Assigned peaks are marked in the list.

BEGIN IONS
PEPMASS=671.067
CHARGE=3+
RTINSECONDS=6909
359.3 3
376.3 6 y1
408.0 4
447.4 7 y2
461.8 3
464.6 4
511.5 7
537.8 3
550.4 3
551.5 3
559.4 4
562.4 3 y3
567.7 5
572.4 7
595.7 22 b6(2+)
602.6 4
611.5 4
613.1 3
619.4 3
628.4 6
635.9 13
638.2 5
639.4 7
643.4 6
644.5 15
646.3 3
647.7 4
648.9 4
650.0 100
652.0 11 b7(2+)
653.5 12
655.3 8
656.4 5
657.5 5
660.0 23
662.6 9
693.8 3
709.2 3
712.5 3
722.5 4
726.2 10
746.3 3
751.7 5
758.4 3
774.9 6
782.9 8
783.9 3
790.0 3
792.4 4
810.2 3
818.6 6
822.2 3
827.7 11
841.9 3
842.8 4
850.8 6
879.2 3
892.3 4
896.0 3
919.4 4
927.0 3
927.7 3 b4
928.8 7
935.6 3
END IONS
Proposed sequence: [TMT6plex]-K[TMT6plex]VQIFDLM[Oxidation]DAK[TMT6plex] (99%)
Mods: a TMT 6/10/11-plex tag on the N-terminus, a TMT 6/10/11-plex tag on K1, oxidation on M8 and a TMT 6/10/11-plex tag on K11; Chemical formula: C83[13C]12H158N17[15N]3O24S; Monoisotopic mass: 2010.1792 Da; Bonds covered: 6 of 10; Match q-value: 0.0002; Source protein: Serine/threonine-protein kinase Nek7 (NEK7, Q8TDX7); Protein positions: 64-74; Taxon: Homo sapiens; Neutral mass: 2010.179 Da

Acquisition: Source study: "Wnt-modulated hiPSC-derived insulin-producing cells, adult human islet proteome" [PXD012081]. Sample origin: Homo sapiens. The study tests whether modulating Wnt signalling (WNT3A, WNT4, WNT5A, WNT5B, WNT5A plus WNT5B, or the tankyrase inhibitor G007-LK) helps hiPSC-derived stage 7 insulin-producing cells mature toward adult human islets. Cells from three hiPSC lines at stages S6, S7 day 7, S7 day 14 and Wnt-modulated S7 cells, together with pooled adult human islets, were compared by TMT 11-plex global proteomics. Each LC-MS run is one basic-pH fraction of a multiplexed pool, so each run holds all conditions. Experimental condition: run type: fraction series; material: hiPSC-derived pancreatic endocrine cells and adult pancreatic islets (mixed in TMT pool); extract: basic pH reversed-phase peptide fraction. Protease used: trypsin. Peptides were fragmented with CID and the spectra were recorded on Orbitrap Fusion. Expect fragment mass errors of up to 0.5 m/z.